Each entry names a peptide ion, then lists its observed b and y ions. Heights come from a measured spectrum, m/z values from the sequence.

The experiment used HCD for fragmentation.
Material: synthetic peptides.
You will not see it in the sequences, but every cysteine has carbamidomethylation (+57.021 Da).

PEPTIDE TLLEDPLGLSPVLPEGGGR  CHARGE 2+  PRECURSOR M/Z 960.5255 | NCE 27
175.12 | 20 y1
215.14 | 44 b2
232.14 | 5 y2
328.22 | 12 b3
346.18 | 12 y4
457.27 | 8 b4
572.28 | 100 y6
572.29 | 100 b5
674.88 | 38 y14 2+
685.36 | 20 y7
732.40 | 11 y15 2+
782.43 | 14 b7
796.92 | 7 y16 2+
839.45 | 15 b8
881.48 | 57 y9
952.53 | 25 b9
968.52 | 77 y10
1039.57 | 29 b10
1081.60 | 18 y11
1138.62 | 30 y12
1348.76 | 62 y14
1348.77 | 62 b13
1463.79 | 16 y15

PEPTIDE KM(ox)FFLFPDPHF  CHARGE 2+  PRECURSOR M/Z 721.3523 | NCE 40
166.09 | 18 y1
276.14 | 10 b2
303.15 | 98 y2
342.18 | 9 b5 2+
400.20 | 100 y3
423.21 | 6 b3
515.22 | 3 y4
570.27 | 2 b4
570.28 | 2 b9 2+
612.28 | 16 y5
657.30 | 2 y10 2+
683.36 | 5 b5
759.35 | 8 y6
830.43 | 4 b6
872.43 | 3 y7
1019.50 | 1 y8
1042.51 | 3 b8

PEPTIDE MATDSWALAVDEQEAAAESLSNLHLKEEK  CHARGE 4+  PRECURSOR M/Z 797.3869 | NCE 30
147.11 | 4 y1
203.08 | 18 b2
276.16 | 18 y2
304.13 | 4 b3
405.20 | 16 y3
419.16 | 5 b4
506.19 | 5 b5
533.29 | 27 y4
549.30 | 3 y9 2+
605.84 | 5 y10 2+
646.38 | 23 y5
649.36 | 22 y11 2+
692.27 | 10 b6
713.88 | 26 y12 2+
747.37 | 5 y20 3+
749.40 | 58 y13 2+
763.31 | 53 b7
783.44 | 31 y6
784.92 | 69 y14 2+
820.44 | 90 y15 2+
876.39 | 39 b8
884.96 | 64 y16 2+
896.52 | 11 y7
947.43 | 32 b9
948.99 | 34 y17 2+
1010.56 | 11 y8
1013.51 | 29 y18 2+
1046.50 | 5 b10
1071.02 | 100 y19 2+
1097.59 | 28 y9
1120.56 | 43 y20 2+
1156.07 | 39 y21 2+
1210.68 | 11 y10
1212.62 | 18 y22 2+
1297.71 | 24 y11
1426.75 | 17 y12
1497.79 | 14 y13
1568.83 | 11 y14

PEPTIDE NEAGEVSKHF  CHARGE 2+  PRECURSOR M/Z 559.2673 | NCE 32
166.09 | 22 y1
244.09 | 98 b2
303.15 | 58 y2
315.13 | 39 b3
372.15 | 7 b4
402.21 | 8 y7 2+
431.24 | 10 y3
437.72 | 23 y8 2+
501.19 | 5 b5
502.25 | 13 y9 2+
518.27 | 25 y4
617.34 | 26 y5
746.38 | 12 y6
803.40 | 77 y7
874.44 | 100 y8

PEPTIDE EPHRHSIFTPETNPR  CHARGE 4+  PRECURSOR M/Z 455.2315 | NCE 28
136.59 | 4 y2 2+
175.12 | 15 y1
193.61 | 1 y3 2+
227.10 | 15 b2
244.13 | 6 y4 2+
272.17 | 66 y2
329.16 | 2 b5 2+
335.51 | 1 b8 3+
357.18 | 32 y6 2+
369.19 | 7 b9 3+
372.68 | 7 b6 2+
386.21 | 41 y3
401.54 | 1 b10 3+
429.22 | 15 b7 2+
478.24 | 1 b12 3+
487.26 | 100 y4
502.76 | 36 b8 2+
520.26 | 1 b4
531.27 | 21 y13 3+
537.78 | 1 y9 2+
553.28 | 93 b9 2+
601.81 | 3 b10 2+
657.32 | 12 b5
666.33 | 12 b11 2+
713.36 | 11 y6
716.85 | 1 b12 2+
744.35 | 1 b6
857.44 | 2 b7
1004.51 | 1 b8
1105.55 | 2 b9

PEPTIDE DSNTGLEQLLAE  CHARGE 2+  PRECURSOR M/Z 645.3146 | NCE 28
148.06 | 80 y1
203.07 | 4 b2
219.10 | 100 y2
317.11 | 2 b3
332.18 | 9 y3
418.16 | 9 b4
475.18 | 5 b5
573.32 | 6 y5
588.26 | 9 b6
702.37 | 6 y6
717.30 | 6 b7
845.36 | 19 b8
958.45 | 33 b9
1071.53 | 9 b10
1142.57 | 3 b11

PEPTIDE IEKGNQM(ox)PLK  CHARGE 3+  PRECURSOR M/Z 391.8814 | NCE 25
147.11 | 20 y1
243.13 | 9 b2
260.20 | 6 y2
335.68 | 3 b6 2+
357.25 | 35 y3
466.26 | 44 y8 2+
504.29 | 10 y4
514.27 | 3 b9 2+
530.78 | 100 y9 2+
542.29 | 4 b5
670.35 | 4 b6
803.41 | 22 y7
817.39 | 4 b7
914.44 | 5 b8

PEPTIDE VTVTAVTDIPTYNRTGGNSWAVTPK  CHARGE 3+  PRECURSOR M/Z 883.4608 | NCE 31
147.11 | 20 y1
201.12 | 69 b2
244.17 | 100 y2
300.19 | 5 b3
345.21 | 40 y3
351.20 | 3 y6 2+
401.24 | 18 b4
444.28 | 12 y4
472.28 | 25 b5
515.32 | 4 y5
571.34 | 6 b6
701.40 | 4 y6
787.42 | 5 b8
788.43 | 5 y7
874.94 | 88 y16 2+
931.48 | 49 y17 2+
988.99 | 28 y18 2+
1039.52 | 74 y19 2+
1089.05 | 54 y20 2+
1124.57 | 27 y21 2+
1175.10 | 33 y22 2+
1224.63 | 7 y23 2+
1748.87 | 7 y16

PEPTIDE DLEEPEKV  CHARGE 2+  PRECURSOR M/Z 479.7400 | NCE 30
118.09 | 10 y1
229.12 | 74 b2
236.64 | 13 y4 2+
246.18 | 35 y2
358.16 | 24 b3
365.68 | 1 y6 2+
375.22 | 6 y3
422.23 | 3 y7 2+
472.28 | 100 y4
487.20 | 7 b4
601.32 | 26 y5
730.36 | 73 y6
843.45 | 1 y7

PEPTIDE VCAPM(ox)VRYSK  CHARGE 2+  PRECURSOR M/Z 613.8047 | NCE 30
147.11 | 14 y1
260.11 | 69 b2
331.14 | 31 b3
397.21 | 3 y3
448.74 | 36 y7 2+
484.26 | 28 y8 2+
553.31 | 5 y4
564.27 | 42 y9 2+
652.38 | 4 y5
799.41 | 3 y6
896.47 | 100 y7
967.50 | 70 y8
1080.50 | 8 b9
1127.53 | 5 y9

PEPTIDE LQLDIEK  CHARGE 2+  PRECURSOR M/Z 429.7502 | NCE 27
147.11 | 8 y1
242.15 | 36 b2
276.16 | 12 y2
355.23 | 2 b3
373.21 | 3 y6 2+
389.24 | 13 y3
470.26 | 3 b4
504.27 | 16 y4
583.34 | 1 b5
617.35 | 100 y5
745.41 | 32 y6

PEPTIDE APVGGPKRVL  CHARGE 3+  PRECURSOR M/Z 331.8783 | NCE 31
132.10 | 11 y1
169.10 | 4 b2
306.71 | 26 y5 2+
335.22 | 28 y6 2+
363.73 | 89 y7 2+
387.27 | 12 y3
413.27 | 55 y8 2+
461.80 | 12 y9 2+
479.26 | 5 b6
515.37 | 17 y4
612.42 | 15 y5
669.44 | 14 y6
726.46 | 100 y7
825.53 | 20 y8